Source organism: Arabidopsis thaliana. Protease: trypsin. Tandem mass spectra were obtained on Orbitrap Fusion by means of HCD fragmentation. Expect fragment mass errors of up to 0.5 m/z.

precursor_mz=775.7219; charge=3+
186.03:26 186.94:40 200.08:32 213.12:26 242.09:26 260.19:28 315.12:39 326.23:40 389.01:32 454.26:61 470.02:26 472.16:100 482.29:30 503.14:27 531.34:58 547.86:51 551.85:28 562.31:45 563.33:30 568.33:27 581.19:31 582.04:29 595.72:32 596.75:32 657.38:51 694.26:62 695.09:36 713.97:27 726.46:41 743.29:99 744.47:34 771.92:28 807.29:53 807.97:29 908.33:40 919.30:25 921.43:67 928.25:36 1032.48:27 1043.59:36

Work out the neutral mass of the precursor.
With 1.00728 as the proton mass, (m/z − 1.00728) × 3 = 2324.144 Da.

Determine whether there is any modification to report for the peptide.
The answer is no.

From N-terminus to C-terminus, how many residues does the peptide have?
22 residues in total.

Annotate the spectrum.
260.19 y2 +LK, 472.16 y4 +PD, 657.38 y6 +GQ, 919.30 y8 +FD, 1032.48 y9 +L, 694.26 b7, 807.29 b8 +I, 908.33 b9 +T, 547.86 b11 2+ +GE, 242.09 y2-H2O, 695.09 b7 M+1

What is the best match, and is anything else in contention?
IGHSNANITGEQALFDGQPDLK
How sure: very high, 99%

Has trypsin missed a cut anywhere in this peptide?
None were missed.

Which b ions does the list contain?
b7, b8, b9 and b11.